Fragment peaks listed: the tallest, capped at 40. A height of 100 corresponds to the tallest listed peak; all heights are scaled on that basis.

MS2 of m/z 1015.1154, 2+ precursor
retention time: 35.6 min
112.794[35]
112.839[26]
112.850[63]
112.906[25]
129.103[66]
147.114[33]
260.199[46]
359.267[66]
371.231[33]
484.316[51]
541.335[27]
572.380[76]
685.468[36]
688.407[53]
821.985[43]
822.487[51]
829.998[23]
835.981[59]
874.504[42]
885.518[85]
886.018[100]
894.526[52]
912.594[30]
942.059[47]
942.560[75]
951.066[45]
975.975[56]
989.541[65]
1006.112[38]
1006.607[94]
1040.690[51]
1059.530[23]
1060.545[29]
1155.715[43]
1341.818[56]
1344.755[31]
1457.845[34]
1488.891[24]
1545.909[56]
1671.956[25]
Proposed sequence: KLELGFSVDKNILGGVVLK
P(correct): 0.99
Theoretical neutral mass: 2028.1983 Da
Explained intensity: 80%
Backbone bonds with an ion: 14 of 18
Protein match: ATP synthase subunit delta (atpH, Q72E01)
Protein positions: 140-158
Species: Nitratidesulfovibrio vulgaris
Precursor neutral mass: 2028.216 Da
Residues whose order the peaks leave open: S7-V8, N11-I12, G14-V16
Peak labels:
129.103,y(1)-H2O
147.114,y(1)
260.199,y(2)
359.267,y(3)
371.231,b(3)
484.316,b(4)
541.335,b(5)
572.380,y(6)
685.468,y(7)
688.407,b(6)
829.998,y(16)++
835.981,b(16)++
874.504,b(8)
885.518,b(17)++
886.018,b(17)++ isotope
894.526,y(17)++
912.594,y(9)
942.059,b(18)++
942.560,y(18)-NH3++
951.066,y(18)++
989.541,b(9)
1006.112,p-H2O++
1006.607,p-NH3++
1040.690,y(10)
1155.715,y(11)
1341.818,y(13)
1344.755,b(12)
1457.845,b(13)
1488.891,y(14)
1545.909,y(15)

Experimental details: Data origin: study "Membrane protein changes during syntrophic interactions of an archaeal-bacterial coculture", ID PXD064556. Species in the dataset: Nitratidesulfovibrio vulgaris str. Hildenborough and Methanococcus maripaludis S2. The proteins underwent trypsin digestion. Setup: Orbitrap Exploris 480, HCD.